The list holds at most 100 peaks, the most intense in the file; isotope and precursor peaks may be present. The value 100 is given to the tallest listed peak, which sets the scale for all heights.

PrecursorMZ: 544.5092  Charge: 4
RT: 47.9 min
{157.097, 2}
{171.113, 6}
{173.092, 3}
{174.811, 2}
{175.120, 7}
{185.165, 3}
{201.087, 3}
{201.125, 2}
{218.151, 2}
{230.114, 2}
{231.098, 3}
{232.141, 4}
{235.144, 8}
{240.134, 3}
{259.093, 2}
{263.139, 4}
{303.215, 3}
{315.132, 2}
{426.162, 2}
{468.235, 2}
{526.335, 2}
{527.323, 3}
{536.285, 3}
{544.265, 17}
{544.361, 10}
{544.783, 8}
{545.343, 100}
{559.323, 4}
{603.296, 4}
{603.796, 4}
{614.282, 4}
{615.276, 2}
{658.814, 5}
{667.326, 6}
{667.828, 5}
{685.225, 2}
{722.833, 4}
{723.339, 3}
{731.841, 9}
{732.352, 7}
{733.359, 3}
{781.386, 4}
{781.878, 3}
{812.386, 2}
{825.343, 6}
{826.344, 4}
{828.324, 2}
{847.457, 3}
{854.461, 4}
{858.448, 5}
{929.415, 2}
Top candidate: VAEEGQVEQTEEEREEKR (90%)
Error: -0.5 ppm
Explained intensity: 22%
Backbone bonds with an ion: 7 of 17
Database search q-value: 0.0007
Peak assignments: 175.120: y1, 303.215: y2, 603.296: y9^2+, 667.326: y10^2+, 731.841: y11^2+, 781.386: y12^2+, 171.113: b2, 614.282: b6, 658.814: y10-NH3^2+, 722.833: y11-H2O^2+, 315.132: int(EGQ), 603.796: y9^2+ M+1, 667.828: y10^2+ M+1, 723.339: y11-H2O^2+ M+1

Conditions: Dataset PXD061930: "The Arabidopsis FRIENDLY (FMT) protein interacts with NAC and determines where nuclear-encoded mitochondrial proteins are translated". The sample originates from Arabidopsis thaliana. Conditions of this sample: material: seedlings; time: 8 days growth, 6 h biotin labelling; medium: liquid medium; extract: streptavidin-purified biotinylated proteins, on-bead trypsin digest. Peptides were generated by digestion with trypsin. Spectra from Q Exactive Plus.